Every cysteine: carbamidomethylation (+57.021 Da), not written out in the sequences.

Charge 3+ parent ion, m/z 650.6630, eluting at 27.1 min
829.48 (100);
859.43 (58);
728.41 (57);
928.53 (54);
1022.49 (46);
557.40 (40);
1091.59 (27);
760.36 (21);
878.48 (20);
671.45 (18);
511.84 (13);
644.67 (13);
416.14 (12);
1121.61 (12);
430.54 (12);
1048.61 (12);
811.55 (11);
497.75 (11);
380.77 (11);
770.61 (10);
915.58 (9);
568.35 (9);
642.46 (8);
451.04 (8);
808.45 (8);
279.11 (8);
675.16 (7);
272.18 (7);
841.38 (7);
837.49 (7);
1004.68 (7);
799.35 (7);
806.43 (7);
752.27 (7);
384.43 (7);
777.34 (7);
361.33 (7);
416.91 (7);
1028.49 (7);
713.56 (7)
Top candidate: SPAKTDCVYVTGNPVVSR [99%]
Molecular formula: C83H136N24O28S | Share of listed intensity explained: 74% | Observed mass: 1948.967 Da | Residues the ladder does not order: S1-K4, T5-C7, P14-V15, V16-R18
Explained peaks: y3+ = 361.33 | y5+ = 557.40 | y5++ = 279.11 | y6+ = 671.45 | y7+ = 728.41 | y8+ = 829.48 | y9+ = 928.53 | y10+ = 1091.59 | b4+ = 384.43 | b7+ = 760.36 | b7++ = 380.77 | b8+ = 859.43 | b8++ = 430.54 | b9+ = 1022.49 | b9++ = 511.84 | b10+ = 1121.61 | y8-H2O+ = 811.55 | b8-H2O+ = 841.38 | precursor-H2O+++ = 644.67

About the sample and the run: Sample conditions: run type: fraction series; organism: Candidatus Nanohaloarchaeum antarcticus with Halorubrum lacusprofundi (enrichment co-culture); material: cells (whole cell protein extract); extract: SDS-PAGE gel slice, in-gel trypsin digest; fraction: gel slice below 52 kDa. Protease: trypsin. Instrument = Orbitrap Fusion Lumos. MS2 resolution: low (0.5 m/z tolerance).